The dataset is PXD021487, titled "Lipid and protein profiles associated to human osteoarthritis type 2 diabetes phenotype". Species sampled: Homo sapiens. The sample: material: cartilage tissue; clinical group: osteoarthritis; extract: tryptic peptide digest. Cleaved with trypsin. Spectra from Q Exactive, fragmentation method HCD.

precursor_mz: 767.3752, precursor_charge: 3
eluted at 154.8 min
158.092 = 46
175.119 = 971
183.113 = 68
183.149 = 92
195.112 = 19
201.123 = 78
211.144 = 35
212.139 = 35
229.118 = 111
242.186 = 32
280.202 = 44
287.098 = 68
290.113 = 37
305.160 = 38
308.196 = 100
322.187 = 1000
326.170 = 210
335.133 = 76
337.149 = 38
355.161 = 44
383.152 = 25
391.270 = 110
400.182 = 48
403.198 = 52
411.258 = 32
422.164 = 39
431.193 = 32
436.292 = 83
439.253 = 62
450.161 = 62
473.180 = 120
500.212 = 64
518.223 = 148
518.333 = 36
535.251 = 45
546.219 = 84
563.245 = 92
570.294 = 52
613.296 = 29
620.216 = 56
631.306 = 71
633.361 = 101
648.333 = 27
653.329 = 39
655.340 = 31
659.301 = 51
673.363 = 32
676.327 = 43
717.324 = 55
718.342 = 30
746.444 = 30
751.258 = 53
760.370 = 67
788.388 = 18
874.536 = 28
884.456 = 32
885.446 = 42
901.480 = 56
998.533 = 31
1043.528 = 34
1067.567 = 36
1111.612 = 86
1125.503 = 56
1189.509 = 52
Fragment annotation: 175.119 y1 +R; 322.187 y2 +F; 473.180 y3 +C[+47.9847]; 620.216 y4 +M[+15.9949]; 751.258 y5 +M; 1189.509 y9; 229.118 b2 +LD; 400.182 b4 +GN; 563.245 b5 +Y; 676.327 b6 +L; 901.480 b8 +KP; 998.533 b9 +P; 1111.612 b10 +I; 158.092 y1-NH3; 305.160 y2-NH3; 1125.503 y9-CH4SO; 383.152 b4-NH3; 546.219 b5-NH3; 659.301 b6-NH3; 884.456 b8-NH3; 201.123 a2; 535.251 a5; 648.333 a6; 183.149 int. PI-CO; 195.112 int. PP; 211.144 int. PI; 242.186 int. LK; 287.098 int. DGN; 308.196 int. PPI; 326.170 int. PLD; 335.133 int. GNY; 436.292 int. LKPP; 439.253 int. IPLD; 450.161 int. DGNY; 518.333 int. PPIPL; 570.294 int. PLDLM; 633.361 int. PPIPLD
Possible identities:
- LDGNYLKPPIPLDLMM[+15.9949]C[+47.9847]FR | 80%
- LDGNYLKPPIPLDLM[+15.9949]MC[+47.9847]FR | 10%
Taxon: Homo sapiens
Precursor neutral mass: 2299.104 Da